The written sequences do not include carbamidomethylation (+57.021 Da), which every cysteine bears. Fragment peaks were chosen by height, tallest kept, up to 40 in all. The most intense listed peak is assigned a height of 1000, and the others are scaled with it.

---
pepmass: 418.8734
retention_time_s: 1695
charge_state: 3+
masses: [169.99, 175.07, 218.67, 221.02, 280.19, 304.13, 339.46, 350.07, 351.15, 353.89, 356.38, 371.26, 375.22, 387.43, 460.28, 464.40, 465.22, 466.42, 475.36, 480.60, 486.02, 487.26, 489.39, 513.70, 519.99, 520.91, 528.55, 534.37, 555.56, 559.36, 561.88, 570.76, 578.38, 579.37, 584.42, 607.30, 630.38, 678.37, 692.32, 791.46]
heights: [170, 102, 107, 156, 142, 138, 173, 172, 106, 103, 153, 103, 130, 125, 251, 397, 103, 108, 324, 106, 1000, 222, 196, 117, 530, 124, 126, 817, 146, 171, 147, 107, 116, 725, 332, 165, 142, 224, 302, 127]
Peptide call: PTQHVNNWMK
Confidence: secure
Mods: none
Chemical formula: C55H83N17O15S
Theoretical neutral mass: 1253.5975 Da
Intensity explained: 24%
Bond coverage: 4 of 9
Observed mass: 1253.598 Da
Order taken from the database: T2-V5, N7-W8, M9-K10
Ion assignments:
339.46,b6(2+)
464.40,y3 or b4
480.60,b8-H2O(2+)
489.39,b8(2+)
578.38,y4
579.37,y9(2+)
692.32,y5
791.46,b7 or y6

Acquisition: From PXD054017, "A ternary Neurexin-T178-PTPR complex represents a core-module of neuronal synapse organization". Species in the dataset: Mus musculus and Rattus norvegicus. Recorded for this sample: material: brain membrane fraction; treatment: affinity purification with anti-NRX1-3; method: Orbitrap Elite, CID top10. Proteolysis was carried out with trypsin. The fragments were produced by CID. Fragment m/z values are accurate only to about 0.5.